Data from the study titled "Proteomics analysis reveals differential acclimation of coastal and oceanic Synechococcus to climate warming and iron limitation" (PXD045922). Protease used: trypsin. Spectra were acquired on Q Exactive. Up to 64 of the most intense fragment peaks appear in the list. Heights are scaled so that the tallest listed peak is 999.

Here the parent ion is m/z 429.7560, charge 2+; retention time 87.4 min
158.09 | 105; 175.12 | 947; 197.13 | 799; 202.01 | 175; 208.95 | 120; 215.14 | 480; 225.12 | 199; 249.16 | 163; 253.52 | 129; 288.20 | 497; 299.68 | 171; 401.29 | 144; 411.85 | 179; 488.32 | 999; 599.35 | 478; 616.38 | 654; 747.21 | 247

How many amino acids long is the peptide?
7 residues in total.

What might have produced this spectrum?
ELQSLLR
Confidence: 99%

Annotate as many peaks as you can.
y4: 488.32
y1: 175.12
y5: 616.38
y2: 288.20
a2: 215.14
y5-17: 599.35
b2-18: 225.12
y5-18^2+: 299.68
y3: 401.29
y1-17: 158.09

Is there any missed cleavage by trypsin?
No missed sites.